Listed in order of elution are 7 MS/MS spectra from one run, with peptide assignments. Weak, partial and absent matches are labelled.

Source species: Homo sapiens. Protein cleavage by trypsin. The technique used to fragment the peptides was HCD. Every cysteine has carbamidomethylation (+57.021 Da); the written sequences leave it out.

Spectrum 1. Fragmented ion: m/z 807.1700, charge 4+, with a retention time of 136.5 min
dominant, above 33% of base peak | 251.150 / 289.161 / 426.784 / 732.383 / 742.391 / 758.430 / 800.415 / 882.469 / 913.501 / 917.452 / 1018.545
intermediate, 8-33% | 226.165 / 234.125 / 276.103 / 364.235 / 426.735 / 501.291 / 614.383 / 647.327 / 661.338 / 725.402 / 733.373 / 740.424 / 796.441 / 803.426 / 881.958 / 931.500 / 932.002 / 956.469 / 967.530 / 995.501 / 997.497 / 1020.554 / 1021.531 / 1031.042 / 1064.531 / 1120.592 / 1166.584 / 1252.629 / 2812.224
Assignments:
y2+: 289.161
y6+: 742.391
y9+: 997.497
y12+: 1252.629
y17++: 881.958
y18++: 931.500
y20++: 1031.042
b2+: 251.150
b3+: 364.235
b4+: 501.291
b5+: 614.383
b7+: 758.430
b9+: 1018.545
b11++: 647.327
b13++: 732.383
b7-H2O+: 740.424
internal-M[Oxidation]Q: 276.103
y18++ 13C: 932.002
Possible peptides:
#1 IHIHLGSPYM[Oxidation]QAVASPVRPASPSAPLQDNR | strong

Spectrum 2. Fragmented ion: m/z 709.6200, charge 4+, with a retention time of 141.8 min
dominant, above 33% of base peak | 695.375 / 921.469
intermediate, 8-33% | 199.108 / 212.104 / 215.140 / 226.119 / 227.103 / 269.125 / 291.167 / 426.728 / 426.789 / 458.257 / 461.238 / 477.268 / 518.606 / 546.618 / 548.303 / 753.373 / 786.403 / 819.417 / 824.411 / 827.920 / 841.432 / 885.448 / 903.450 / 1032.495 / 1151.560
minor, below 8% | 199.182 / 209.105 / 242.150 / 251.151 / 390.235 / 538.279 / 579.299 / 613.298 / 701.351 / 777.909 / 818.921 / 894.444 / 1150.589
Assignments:
y3+: 291.167
y4+: 390.235
y5+: 477.268
y6+: 548.303
y7+: 695.375
y8+: 824.411
y9+: 921.469
y9++: 461.238
b2+: 215.140
b4+: 458.257
b14++: 786.403
y9-H2O+: 903.450
y10-NH3+: 1032.495
b9-NH3++: 538.279
b14-NH3++: 777.909
b15-H2O++: 827.920
internal-PE-CO: 199.108
internal-HA: 209.105
internal-QP: 226.119
internal-PE: 227.103
internal-IQ: 242.150
internal-IH: 251.151
Possible peptides:
#1 TIKDVFHNHGIHATTIQPEFASVGSK picked at isotope +1 | strong

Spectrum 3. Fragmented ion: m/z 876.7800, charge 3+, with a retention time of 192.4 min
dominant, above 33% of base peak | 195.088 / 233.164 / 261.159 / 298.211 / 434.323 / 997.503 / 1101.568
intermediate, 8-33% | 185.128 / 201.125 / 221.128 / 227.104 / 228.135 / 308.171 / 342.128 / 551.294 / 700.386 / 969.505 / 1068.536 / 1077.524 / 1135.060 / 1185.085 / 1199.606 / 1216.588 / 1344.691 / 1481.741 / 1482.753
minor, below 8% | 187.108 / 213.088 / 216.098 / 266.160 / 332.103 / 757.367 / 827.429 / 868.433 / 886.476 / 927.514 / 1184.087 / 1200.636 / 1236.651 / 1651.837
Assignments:
y9+: 1101.568
y9++: 551.294
y10+: 1216.588
y11+: 1344.691
y12+: 1481.741
y14+: 1651.837
y18++: 1077.524
y20++: 1184.087
b2+: 261.159
b17++: 997.503
y18-H2O++: 1068.536
b15-NH3++: 868.433
a2+: 233.164
internal-DP: 213.088
internal-NT: 216.098
internal-PE: 227.104
internal-HK: 266.160
internal-GIH: 308.171
internal-NGC: 332.103
internal-DPE: 342.128
y12+ 13C: 1482.753
Possible peptides:
#1 IFVNGCWVGIHKDPEQLMNTLR picked at isotope +1 | strong

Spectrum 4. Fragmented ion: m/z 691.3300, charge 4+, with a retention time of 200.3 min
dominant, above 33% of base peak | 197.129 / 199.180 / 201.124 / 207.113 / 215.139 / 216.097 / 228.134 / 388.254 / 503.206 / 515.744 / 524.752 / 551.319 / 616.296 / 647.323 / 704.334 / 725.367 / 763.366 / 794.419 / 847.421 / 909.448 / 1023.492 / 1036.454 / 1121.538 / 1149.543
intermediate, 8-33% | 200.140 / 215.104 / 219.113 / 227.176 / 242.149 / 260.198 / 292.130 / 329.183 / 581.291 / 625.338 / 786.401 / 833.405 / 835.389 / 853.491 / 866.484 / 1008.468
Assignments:
y2+: 260.198
y4+: 388.254
y5+: 551.319
y7+: 794.419
y8+: 909.448
y9+: 1023.492
b5+: 616.296
b6+: 763.366
b11++: 647.323
y20-H2O++: 1121.538
b9-H2O++: 524.752
b10-H2O++: 581.291
internal-GAL: 242.149
internal-YGA: 292.130
internal-TIN: 329.183
Possible peptides:
#1 NNHHLFTTTINLN[Deamidated]SMNDGWYGALK | moderate
#2 NNHHLFTTTINLNSMNDGWYGALK picked at isotope +1 | very weak

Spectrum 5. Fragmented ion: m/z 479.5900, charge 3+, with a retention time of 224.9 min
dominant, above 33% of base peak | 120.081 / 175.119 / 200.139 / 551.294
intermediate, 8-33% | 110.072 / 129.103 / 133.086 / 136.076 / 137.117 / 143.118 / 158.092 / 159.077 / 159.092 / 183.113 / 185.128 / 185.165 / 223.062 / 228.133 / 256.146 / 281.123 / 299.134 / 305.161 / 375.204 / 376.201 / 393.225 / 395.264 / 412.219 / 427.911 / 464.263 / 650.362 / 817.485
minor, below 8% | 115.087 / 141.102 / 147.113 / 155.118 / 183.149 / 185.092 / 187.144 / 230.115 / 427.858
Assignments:
y1+: 175.119
y3+: 393.225
y4+: 464.263
y5+: 551.294
y6+: 650.362
b2+: 228.133
b3+: 375.204
y1-NH3+: 158.092
y2-NH3+: 305.161
y3-NH3+: 376.201
a2+: 200.139
internal-SA: 159.077
internal-PS: 185.092
internal-SAA: 230.115
Imm-F: 120.081
Possible peptides:
#1 NIFPSN[Deamidated]LVSAAFR | strong

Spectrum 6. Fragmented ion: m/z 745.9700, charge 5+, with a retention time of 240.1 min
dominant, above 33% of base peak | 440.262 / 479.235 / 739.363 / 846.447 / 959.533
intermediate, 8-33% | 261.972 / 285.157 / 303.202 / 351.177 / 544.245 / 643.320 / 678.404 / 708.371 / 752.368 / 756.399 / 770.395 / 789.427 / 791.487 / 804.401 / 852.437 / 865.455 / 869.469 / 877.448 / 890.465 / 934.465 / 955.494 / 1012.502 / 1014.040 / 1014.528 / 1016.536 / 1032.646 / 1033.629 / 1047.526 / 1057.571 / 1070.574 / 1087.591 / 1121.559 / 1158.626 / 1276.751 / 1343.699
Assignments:
y3+: 303.202
y4+: 440.262
y7+: 789.427
y8+: 846.447
y9+: 959.533
y10+: 1087.591
y11+: 1158.626
y13+: 1343.699
b8+: 869.469
b16++: 890.465
b18++: 1012.502
internal-VNA: 285.157
Possible peptides:
#1 GVAFFPLHIGDHVFIEEDCVVNAAQIGSYVHVGK picked at isotope +1 | moderate
#2 GVAFFPLHIGDHVFIEEDCVVN[Deamidated]AAQIGSYVHVGK | very weak

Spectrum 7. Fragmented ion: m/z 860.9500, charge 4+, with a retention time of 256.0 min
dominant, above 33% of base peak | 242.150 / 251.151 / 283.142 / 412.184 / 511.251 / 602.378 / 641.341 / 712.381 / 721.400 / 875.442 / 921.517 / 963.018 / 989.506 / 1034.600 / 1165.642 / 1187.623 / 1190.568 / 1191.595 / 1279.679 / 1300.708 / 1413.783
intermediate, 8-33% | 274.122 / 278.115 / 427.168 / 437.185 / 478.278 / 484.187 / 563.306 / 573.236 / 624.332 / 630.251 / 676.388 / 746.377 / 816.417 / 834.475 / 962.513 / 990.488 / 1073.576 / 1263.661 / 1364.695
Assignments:
y4+: 602.378
y8+: 1073.576
y9+: 1187.623
y10+: 1300.708
y11+: 1413.783
y16++: 962.513
y23++: 1364.695
b2+: 251.151
b4+: 478.278
b5+: 641.341
b6+: 712.381
b7+: 875.442
b10+: 1190.568
internal-PNA: 283.142
internal-PNAE: 412.184
internal-PNAEV: 511.251
internal-PNAEVL: 624.332
y16++ 13C: 963.018
Possible peptides:
#1 HLLNYAYNSNINVPNAEVLLNNEIDWLKR picked at isotope +1 | moderate
#2 HLLNYAYNSNINVPN[Deamidated]AEVLLNNEIDWLKR | very weak